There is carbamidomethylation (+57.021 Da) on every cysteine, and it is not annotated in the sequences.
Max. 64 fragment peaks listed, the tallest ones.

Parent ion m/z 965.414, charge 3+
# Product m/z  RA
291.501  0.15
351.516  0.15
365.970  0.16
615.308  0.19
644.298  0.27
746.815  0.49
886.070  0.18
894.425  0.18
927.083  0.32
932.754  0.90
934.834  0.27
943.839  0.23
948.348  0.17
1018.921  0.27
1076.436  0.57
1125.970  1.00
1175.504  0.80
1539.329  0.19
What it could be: {"SDDNLVVDVSNEDPSS[Phospho]PRGSPAHS[Phospho]PR": "20%", "SDDNLVVDVSNEDPSSPRGS[Phospho]PAHS[Phospho]PR": "20%", "SDDNLVVDVSNEDPSS[Phospho]PRGS[Phospho]PAHSPR": "10%", "SDDNLVVDVSNEDPS[Phospho]SPRGSPAHS[Phospho]PR": "5%", "anything else": "45%"}
Positional isomers that this scan does not fully resolve.
Observed mass: 2893.220 Da
Peak assignments for the leading candidate:
  1125.970 y20 2+
  932.754 precursor-H3PO4 3+
  1175.504 y21 2+
  1076.436 y19 2+
  746.815 y13 2+
  1018.921 y18 2+
  644.298 b6

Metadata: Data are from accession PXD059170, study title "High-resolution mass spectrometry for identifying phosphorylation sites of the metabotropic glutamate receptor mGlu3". Sample species: Homo sapiens. Purified complex denatured in urea, reduced, alkylated, Trypsin/Lys-C digested (EasyPep kit), Fe-NTA phosphopeptide enrichment; nanoLC C18 reverse phase on Orbitrap Fusion, CID fragmentation, data-dependent acquisition. Sample details: strain: HEK293F; material: purified mGlu3-beta-arrestin1-scFv30 protein complex; genotype: co-expression of FLAG-mGlu3, beta-arrestin1-scFv30 and GRK2; medium: SMM293-TII expression medium; time: 48 h post-transfection; extract: Fe-NTA phosphopeptide enrichment of tryptic digest. The digest was prepared with trypsin. Mass spectrometer: Orbitrap Fusion. Fragmentation method: CID.